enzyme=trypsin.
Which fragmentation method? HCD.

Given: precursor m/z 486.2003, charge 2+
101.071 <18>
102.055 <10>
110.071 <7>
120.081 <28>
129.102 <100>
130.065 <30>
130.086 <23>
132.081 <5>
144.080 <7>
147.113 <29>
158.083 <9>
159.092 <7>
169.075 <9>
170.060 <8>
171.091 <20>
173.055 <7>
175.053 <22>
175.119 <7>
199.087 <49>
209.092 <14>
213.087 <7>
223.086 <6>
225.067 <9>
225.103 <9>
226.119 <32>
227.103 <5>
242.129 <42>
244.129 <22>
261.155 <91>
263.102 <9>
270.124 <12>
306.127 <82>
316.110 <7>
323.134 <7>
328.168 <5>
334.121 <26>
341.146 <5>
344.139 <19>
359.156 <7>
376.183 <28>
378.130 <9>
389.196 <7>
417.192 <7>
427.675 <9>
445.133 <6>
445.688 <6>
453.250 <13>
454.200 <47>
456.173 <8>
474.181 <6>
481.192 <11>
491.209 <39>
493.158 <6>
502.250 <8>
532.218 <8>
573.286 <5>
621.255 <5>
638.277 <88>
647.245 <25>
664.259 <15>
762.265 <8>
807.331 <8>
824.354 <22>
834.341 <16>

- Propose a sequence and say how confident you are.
    M[Oxidation]WFDDNK: 99%

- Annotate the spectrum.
  F immonium at 120.081 | y1-H2O at 129.102 | y1-NH3 at 130.086 | y1 at 147.113 | W immonium at 159.092 | y2-NH3 at 244.129 | y2 at 261.155 | int. FD at 263.102 | b2-CH4SO at 270.124 | a2 at 306.127 | b2-H2O at 316.110 | b2 at 334.121 | y3-NH3 at 359.156 | y3 at 376.183 | int. FDD at 378.130 | b3-CH4SO at 417.192 | precursor-CH4SO 2+ at 454.200 | y4-NH3 at 474.181 | b3 at 481.192 | y4 at 491.209 | b4-CH4SO at 532.218 | y5-NH3 at 621.255 | y5 at 638.277 | b5-CH4SO at 647.245 | y6-NH3 at 807.331 | y6 at 824.354

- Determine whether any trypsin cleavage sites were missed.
  Missed cleavages: none.

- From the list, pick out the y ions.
  y1, y2, y3, y4, y5 and y6.